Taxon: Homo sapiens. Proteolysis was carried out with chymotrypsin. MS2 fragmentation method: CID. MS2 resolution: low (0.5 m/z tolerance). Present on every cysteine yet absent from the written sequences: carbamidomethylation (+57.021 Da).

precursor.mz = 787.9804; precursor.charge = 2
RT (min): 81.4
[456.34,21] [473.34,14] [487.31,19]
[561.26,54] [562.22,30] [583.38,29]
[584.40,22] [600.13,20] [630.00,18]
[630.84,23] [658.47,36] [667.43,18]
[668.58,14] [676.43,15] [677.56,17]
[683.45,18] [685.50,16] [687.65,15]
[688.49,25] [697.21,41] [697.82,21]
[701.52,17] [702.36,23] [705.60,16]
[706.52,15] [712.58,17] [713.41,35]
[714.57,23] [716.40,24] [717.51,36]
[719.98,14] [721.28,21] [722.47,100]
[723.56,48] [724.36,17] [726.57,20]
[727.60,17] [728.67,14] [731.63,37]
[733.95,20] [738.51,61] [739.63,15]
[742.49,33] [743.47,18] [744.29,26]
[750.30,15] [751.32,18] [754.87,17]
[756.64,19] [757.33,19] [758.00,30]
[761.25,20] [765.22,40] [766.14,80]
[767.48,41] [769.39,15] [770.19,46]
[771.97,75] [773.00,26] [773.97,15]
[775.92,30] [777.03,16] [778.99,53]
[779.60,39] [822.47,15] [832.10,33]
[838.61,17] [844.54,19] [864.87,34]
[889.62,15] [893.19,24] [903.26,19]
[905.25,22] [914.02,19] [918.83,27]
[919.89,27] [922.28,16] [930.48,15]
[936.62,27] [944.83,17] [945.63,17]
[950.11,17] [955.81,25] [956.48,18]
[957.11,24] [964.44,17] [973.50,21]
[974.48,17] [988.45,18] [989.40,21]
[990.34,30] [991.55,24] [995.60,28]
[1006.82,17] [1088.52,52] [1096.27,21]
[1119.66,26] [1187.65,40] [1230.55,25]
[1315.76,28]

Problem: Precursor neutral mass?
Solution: The m/z less the proton mass (1.00728), all multiplied by 2, is 1573.946 Da.

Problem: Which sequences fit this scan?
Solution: KLVDKFLEDVKKL
Posterior probability: 99%

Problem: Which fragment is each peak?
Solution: 456.34 [b4], 658.47 [b11²⁺ or y11-H2O²⁺], 731.63 [y6], 778.99 [parent-H2O²⁺], 844.54 [y7 or b7], 1088.52 [b9], 1119.66 [y9], 1187.65 [b10], 1315.76 [b11]

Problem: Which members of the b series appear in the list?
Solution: b4, b9, b10 and b11.

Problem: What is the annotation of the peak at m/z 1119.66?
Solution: The m/z 1119.66 peak is y9, meaning the last 9 residues (KFLEDVKKL), charge 1+.

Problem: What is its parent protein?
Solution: Alpha-1-antitrypsin (SERPINA1, P01009), residues 149 to 161.